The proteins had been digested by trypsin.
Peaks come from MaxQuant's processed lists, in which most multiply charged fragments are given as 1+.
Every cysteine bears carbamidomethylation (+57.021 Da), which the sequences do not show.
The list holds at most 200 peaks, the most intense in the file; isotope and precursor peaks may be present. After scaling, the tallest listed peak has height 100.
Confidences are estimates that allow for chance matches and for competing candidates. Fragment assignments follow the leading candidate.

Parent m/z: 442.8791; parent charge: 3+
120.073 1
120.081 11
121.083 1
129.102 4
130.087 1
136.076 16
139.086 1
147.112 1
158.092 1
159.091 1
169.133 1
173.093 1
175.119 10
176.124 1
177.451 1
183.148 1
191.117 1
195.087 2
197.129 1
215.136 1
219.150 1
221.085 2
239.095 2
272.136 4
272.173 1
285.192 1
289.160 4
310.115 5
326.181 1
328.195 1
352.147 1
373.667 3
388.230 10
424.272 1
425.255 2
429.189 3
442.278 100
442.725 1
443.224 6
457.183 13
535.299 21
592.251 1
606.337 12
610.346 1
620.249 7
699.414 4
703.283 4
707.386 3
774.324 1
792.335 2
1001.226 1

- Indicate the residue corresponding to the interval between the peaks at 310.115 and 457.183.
  Observed 147.068, residue mass 147.068, matched to phenylalanine (F).

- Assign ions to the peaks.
  - y1, 175.119
- y2, 289.160
- y3, 388.230
- y4, 535.299
- y5, 606.337
- y6, 707.386
- b2, 195.087
- b3, 310.115
- b4, 457.183
- b5, 620.249
- b7, 792.335
- y1-NH3, 158.092
- y2-NH3, 272.136
- b6-H2O, 703.283
- b6-H2O++, 352.147
- b7-H2O, 774.324
- a4, 429.189
- a5, 592.251
- TA internal, 173.093
- immonium F, 120.081
- immonium Y, 136.076
- immonium F isotope, 121.083
- y1 isotope, 176.124

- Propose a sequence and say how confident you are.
  HGDFYTAFVNR (very strong)

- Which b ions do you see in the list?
  b2, b3, b4, b5 and b7.

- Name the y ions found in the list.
  y1, y2, y3, y4, y5 and y6.